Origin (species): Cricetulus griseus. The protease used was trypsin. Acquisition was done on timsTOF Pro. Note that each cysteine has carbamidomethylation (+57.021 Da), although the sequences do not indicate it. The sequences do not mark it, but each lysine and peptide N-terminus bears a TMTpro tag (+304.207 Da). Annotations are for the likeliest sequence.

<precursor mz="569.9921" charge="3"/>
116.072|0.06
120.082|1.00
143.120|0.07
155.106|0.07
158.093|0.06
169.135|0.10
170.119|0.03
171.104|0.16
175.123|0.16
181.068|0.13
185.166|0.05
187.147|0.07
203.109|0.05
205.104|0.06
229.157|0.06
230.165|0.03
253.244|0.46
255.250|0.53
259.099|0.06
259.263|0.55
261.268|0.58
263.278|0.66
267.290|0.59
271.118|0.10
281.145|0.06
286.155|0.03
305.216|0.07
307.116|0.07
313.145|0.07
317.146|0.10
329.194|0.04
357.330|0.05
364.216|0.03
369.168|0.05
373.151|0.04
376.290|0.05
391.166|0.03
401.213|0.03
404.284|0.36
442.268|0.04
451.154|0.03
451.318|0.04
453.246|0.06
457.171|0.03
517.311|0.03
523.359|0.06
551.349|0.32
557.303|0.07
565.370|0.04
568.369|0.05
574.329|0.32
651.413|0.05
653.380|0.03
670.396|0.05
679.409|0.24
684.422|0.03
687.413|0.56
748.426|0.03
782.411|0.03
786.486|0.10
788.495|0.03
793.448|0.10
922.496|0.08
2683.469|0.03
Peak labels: 120.082 -> immonium F, 158.093 -> y1-17, 286.155 -> y2-17, 305.216 -> whole tag, 376.290 -> a1, 404.284 -> b1, 517.311 -> y4, 523.359 -> a2, 551.349 -> b2, 557.303 -> y5-17, 574.329 -> y5, 651.413 -> a3, 670.396 -> y6-17, 679.409 -> b3, 687.413 -> y6, 786.486 -> y7, 793.448 -> b4, 922.496 -> b5
Interpretation: VFQNEVLGTLQR (99%)
Modifications: only the fixed ones; Chemical formula: C70[13C]7H127N19[15N]2O22; Monoisotopic mass: 1706.9640 Da; Precursor error: -5.6 ppm; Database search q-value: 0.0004; Neutral mass: 1706.954 Da